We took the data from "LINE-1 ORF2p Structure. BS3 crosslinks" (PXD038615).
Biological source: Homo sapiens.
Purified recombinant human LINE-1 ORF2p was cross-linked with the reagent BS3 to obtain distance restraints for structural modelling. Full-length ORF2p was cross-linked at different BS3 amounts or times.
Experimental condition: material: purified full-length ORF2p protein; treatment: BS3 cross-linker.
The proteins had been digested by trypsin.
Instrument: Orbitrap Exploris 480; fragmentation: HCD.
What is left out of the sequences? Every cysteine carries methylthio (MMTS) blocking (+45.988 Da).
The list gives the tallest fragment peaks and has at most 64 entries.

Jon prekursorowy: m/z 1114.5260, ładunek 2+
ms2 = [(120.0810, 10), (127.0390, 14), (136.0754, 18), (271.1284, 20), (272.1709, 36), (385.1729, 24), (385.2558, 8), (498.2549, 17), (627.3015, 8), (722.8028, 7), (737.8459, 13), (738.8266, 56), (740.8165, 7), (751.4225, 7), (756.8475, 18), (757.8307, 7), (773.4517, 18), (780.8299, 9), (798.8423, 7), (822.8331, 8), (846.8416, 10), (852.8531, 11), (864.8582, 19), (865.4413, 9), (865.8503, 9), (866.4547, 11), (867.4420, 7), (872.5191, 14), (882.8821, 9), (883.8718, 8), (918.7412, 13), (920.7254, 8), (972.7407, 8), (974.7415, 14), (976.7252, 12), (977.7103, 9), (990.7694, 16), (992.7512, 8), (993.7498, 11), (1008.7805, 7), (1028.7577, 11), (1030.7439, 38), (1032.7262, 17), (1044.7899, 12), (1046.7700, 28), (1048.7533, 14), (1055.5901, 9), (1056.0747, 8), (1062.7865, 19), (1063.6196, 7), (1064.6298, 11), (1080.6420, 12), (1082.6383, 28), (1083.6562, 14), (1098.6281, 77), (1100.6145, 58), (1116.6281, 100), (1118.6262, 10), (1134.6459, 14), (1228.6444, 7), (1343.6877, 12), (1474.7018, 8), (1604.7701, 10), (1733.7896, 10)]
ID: (+27.99)-LENLEEMDTFLDTYTLPR
P(correct): 0.40
Alternatives: other (0.60)
Precursor neutral mass: 2227.037 Da
Peak annotations: 120.0810 imm. F; 136.0754 imm. Y; 271.1284 b2; 272.1709 y2; 385.1729 b3; 385.2558 y3; 498.2549 b4; 627.3015 b5; 865.4413 y7